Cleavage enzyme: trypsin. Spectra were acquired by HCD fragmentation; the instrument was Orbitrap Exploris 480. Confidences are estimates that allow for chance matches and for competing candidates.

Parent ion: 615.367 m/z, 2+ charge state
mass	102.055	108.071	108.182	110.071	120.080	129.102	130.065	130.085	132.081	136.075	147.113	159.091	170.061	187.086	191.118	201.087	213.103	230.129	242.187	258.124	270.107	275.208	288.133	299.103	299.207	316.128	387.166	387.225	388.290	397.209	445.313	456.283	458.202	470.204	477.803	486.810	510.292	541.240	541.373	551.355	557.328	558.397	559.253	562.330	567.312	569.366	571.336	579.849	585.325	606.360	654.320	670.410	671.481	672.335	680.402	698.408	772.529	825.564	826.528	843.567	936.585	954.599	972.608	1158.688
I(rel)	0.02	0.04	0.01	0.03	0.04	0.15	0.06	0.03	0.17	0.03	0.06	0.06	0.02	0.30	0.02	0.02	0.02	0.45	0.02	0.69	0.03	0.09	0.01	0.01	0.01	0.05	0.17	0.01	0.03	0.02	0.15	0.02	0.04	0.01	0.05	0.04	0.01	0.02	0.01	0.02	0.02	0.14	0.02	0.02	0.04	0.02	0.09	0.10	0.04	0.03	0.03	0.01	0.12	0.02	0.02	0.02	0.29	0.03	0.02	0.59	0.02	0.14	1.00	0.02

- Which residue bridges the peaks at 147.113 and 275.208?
  The spacing of 128.095 matches lysine (K), whose residue mass is 128.095.

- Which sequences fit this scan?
  AWEATLLGLKK
Match confidence: 99%

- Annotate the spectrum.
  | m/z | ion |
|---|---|
| 102.06 | immonium E |
| 129.10 | y1-H2O+ |
| 130.09 | y1-NH3+ |
| 147.11 | y1+ |
| 159.09 | immonium W |
| 201.09 | internal EA |
| 230.13 | a2+ |
| 242.19 | internal LK |
| 258.12 | b2+ |
| 275.21 | y2+ |
| 288.13 | internal WE-CO |
| 299.21 | internal GLK |
| 316.13 | internal WE |
| 387.17 | b3+ |
| 388.29 | y3+ |
| 445.31 | y4+ |
| 458.20 | b4+ |
| 477.80 | y9-H2O++ |
| 486.81 | y9++ |
| 541.24 | b5-H2O+ |
| 541.37 | y5-NH3+ |
| 558.40 | y5+ |
| 559.25 | b5+ |
| 571.34 | y10-NH3++ |
| 579.85 | y10++ |
| 606.36 | prec-H2O++ |
| 654.32 | b6-H2O+ |
| 671.48 | y6+ |
| 672.34 | b6+ |
| 772.53 | y7+ |
| 843.57 | y8+ |
| 954.60 | y9-H2O+ |
| 972.61 | y9+ |
| 1158.69 | y10+ |

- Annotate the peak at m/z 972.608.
  m/z 972.608, ion y9+, the last 9 residues (EATLLGLKK), charge 1+.

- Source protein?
  Verru_Chthon cassette protein A (Amuc_0172, B2ULX2), residues 1039 to 1049 (shared; other genes: 1).